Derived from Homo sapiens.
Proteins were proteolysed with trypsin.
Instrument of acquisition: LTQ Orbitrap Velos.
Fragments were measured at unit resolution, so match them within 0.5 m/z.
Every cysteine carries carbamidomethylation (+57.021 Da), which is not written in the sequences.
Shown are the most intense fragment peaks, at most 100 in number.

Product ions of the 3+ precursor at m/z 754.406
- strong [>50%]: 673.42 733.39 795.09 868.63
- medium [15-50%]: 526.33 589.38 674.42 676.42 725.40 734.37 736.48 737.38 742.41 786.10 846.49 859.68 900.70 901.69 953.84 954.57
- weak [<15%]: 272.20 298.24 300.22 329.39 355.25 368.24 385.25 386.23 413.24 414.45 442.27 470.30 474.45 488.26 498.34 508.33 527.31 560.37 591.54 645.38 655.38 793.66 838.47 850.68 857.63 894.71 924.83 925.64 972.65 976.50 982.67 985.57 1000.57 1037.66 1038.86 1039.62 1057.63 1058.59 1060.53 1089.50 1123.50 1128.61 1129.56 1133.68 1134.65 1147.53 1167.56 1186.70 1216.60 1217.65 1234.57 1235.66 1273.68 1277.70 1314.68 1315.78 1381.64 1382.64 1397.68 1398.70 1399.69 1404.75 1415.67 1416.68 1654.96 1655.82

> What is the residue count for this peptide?
22 amino acid residues.

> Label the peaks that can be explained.
298.24 → y2 +LR[Label:13C(6)15N(4)]
355.25 → y3 +G
442.27 → y4 +S
589.38 → y5 +F
676.42 → y6 +S
733.39 → y7 +G
846.49 → y8 +L
474.45 → y9++ +T
1133.68 → y11 +GE
1404.75 → y14 +SLA
795.09 → y16++ +PS
868.63 → y17++ +F
924.83 → y18++ +L
300.22 → b3 +LGE
413.24 → b4 +L
526.33 → b5 +L
673.42 → b6 +F
857.63 → b8 +PS
1057.63 → b10 +SL
1128.61 → b11 +A
1314.68 → b13 +GE
1415.67 → b14 +T
793.66 → b16++ +LG
953.84 → b19++ +SFS
982.67 → b20++ +G
1186.70 → y12-H2O
786.10 → y16-H2O++
859.68 → y17-H2O++
972.65 → y19-H2O++
508.33 → b5-H2O
655.38 → b6-H2O
1039.62 → b10-H2O
1167.56 → b12-H2O
1397.68 → b14-H2O
901.69 → b18-H2O++
272.20 → a3
385.25 → a4
498.34 → a5
645.38 → a6
742.41 → a7
527.31 → b5 M+1
674.42 → b6 M+1
734.37 → y7 M+1
1134.65 → y11 M+1
1315.78 → b13 M+1
1398.70 → b14-H2O M+1
1416.68 → b14 M+1

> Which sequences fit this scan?
LGELLFPSSLAGETLGSFSGLR[Label:13C(6)15N(4)]
P(correct): 99%